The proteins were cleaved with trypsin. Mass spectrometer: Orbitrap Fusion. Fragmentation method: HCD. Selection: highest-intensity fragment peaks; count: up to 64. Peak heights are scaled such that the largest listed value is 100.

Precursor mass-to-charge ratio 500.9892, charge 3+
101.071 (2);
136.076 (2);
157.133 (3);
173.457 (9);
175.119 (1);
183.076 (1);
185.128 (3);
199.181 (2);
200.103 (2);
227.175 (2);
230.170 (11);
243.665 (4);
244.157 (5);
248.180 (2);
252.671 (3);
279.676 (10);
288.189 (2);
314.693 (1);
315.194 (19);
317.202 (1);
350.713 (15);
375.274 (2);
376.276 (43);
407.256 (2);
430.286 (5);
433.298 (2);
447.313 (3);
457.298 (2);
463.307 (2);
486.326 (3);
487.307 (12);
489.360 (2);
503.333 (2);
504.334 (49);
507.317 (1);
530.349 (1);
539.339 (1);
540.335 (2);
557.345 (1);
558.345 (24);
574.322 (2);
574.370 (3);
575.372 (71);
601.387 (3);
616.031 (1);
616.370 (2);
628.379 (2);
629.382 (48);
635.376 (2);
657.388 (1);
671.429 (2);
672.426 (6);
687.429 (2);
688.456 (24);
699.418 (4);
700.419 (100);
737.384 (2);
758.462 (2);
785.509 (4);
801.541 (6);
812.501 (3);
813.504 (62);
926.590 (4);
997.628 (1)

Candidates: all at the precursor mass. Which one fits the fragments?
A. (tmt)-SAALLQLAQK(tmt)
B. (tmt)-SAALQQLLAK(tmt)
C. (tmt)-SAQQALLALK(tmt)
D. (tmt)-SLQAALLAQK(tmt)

The answer is (tmt)-SLQAALLAQK(tmt), option D.

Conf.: almost certain
Annotation:
700.419 → b5
575.372 → y3
813.504 → b6
504.334 → y2
629.382 → b4
376.276 → y1
558.345 → b3
688.456 → y4
487.307 → y2-17
230.170 → cleaved tag
279.676 → y3-17(2+)
801.541 → y5
672.426 → a5
430.286 → b2
244.157 → y2-17(2+)
785.509 → a6
926.590 → b7
486.326 → y2-18
252.671 → y2(2+)
157.133 → int(AL-28)
185.128 → int(AL)
601.387 → a4
288.189 → y3(2+)
199.181 → int(LL-28)
101.071 → Imm-Q
200.103 → int(QA)
671.429 → y4-17
227.175 → int(LL)
540.335 → b3-18
997.628 → b8
317.202 → b1
530.349 → a3